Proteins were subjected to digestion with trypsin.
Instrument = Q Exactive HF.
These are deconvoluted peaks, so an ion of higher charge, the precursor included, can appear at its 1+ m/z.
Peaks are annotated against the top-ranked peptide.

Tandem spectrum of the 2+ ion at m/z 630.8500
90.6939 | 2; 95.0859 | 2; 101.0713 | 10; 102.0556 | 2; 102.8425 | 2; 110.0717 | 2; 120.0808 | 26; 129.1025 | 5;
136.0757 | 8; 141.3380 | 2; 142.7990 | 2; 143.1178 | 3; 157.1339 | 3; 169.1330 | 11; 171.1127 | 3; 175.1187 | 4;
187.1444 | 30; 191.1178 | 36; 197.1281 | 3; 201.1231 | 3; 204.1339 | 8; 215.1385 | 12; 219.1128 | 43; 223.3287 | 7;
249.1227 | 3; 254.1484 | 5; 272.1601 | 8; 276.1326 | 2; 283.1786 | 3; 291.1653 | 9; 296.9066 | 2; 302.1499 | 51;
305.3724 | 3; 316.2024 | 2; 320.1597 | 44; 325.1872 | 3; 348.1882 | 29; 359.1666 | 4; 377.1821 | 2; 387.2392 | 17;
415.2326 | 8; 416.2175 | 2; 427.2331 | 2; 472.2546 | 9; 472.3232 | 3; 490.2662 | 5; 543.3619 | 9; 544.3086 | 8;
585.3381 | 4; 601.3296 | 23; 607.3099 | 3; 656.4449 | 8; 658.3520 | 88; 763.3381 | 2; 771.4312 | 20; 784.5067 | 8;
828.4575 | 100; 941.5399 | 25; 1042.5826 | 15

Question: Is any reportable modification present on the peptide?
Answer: No, none to report.

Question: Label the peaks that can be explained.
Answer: 204.1339: y2; 291.1653: y3; 348.1882: y4; 544.3086: y6; 601.3296: y7; 658.3520: y8; 771.4312: y9; 828.4575: y10; 941.5399: y11; 1042.5826: y12; 219.1128: b2; 320.1597: b3; 490.2662: b5; 129.1025: y1-H2O; 302.1499: b3-H2O; 415.2326: b4-H2O; 472.2546: b5-H2O; 585.3381: b6-H2O; 191.1178: a2; 143.1178: int IG-CO; 169.1330: int PV-CO; 171.1127: int IG; 187.1444: int TI-CO; 197.1281: int PV; 215.1385: int TI; 249.1227: int FT; 254.1484: int GPV; 272.1601: int TIG; 325.1872: int IGGP; 120.0808: imm(F)

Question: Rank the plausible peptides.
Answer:
1) AFTIGIGGPVGSGK (99%)

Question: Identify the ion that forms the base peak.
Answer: Peak at m/z 828.4575, assigned y10: the last 10 residues (GIGGPVGSGK), charge 1+.

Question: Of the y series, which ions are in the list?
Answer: y2, y3, y4, y6, y7, y8, y9, y10, y11 and y12.